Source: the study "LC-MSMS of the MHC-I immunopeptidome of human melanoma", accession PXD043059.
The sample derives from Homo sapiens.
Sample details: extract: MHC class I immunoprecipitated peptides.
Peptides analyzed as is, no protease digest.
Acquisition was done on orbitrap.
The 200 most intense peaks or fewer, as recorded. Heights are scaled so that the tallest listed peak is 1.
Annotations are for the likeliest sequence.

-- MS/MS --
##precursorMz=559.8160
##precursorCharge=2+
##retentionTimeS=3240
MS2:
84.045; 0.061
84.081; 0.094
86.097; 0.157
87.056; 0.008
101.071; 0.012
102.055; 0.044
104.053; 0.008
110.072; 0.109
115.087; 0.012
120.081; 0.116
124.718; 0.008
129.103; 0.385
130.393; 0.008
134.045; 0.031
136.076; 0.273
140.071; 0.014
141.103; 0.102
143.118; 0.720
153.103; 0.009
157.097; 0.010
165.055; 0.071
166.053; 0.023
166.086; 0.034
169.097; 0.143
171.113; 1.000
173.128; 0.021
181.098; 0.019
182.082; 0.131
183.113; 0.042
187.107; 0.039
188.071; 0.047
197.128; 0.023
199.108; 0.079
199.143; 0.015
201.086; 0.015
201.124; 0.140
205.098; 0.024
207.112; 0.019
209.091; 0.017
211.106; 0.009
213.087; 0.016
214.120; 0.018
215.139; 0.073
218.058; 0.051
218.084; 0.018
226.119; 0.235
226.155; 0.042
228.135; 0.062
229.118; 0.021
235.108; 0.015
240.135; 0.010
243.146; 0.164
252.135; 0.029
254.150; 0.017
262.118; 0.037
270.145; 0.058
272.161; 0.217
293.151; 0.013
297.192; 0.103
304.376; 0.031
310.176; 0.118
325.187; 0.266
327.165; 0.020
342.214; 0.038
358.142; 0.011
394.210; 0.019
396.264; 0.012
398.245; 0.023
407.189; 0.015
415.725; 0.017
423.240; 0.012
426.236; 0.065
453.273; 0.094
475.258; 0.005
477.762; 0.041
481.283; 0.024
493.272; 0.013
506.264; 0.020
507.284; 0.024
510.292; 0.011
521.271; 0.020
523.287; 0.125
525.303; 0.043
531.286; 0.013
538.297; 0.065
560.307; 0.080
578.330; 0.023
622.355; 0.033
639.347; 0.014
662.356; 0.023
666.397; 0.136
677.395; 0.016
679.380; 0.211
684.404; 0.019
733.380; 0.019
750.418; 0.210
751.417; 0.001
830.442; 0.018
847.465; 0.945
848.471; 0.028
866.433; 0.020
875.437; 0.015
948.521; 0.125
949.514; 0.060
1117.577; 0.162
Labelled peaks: 84.081 imm K-NH3 | 87.056 imm N | 129.103 int GV-CO | 136.076 imm Y | 141.103 int PA-CO | 143.118 a2 | 153.103 b2-H2O | 157.097 int GV | 169.097 int PA | 171.113 b2 | 173.128 int VT-CO | 181.098 int TP-H2O | 182.082 y1 | 183.113 int VT-H2O | 199.108 int TP | 199.143 int VV | 201.124 int VT | 214.120 int VN | 226.119 int PAG | 228.135 int AGV | 243.146 int NK | 252.135 int TPA-H2O | 254.150 b3-H2O | 270.145 int TPA | 272.161 b3 | 293.151 y2-NH3 | 310.176 y2 | 325.187 int PAGV | 327.165 int TPAG | 342.214 int VNK | 407.189 y3-NH3 | 415.725 y8-NH3++ | 506.264 y4-NH3 | 523.287 y4 | 538.297 int PAGVVN | 578.330 b7-H2O | 622.355 y5 | 662.356 y6-NH3 | 677.395 b8-H2O | 679.380 y6 | 733.380 y7-NH3 | 750.418 y7 | 751.417 y7 M+1 | 830.442 y8-NH3 | 847.465 y8 | 848.471 y8 M+1 | 948.521 y9
Ranking:
- AVTPAGVVNKY (99%)
Modified residues: none
Elemental formula: C51H83N13O15
Precursor mass error: +3.8 ppm
Protein match: 7-dehydrocholesterol reductase (DHCR7, Q9UBM7)
Organism: Homo sapiens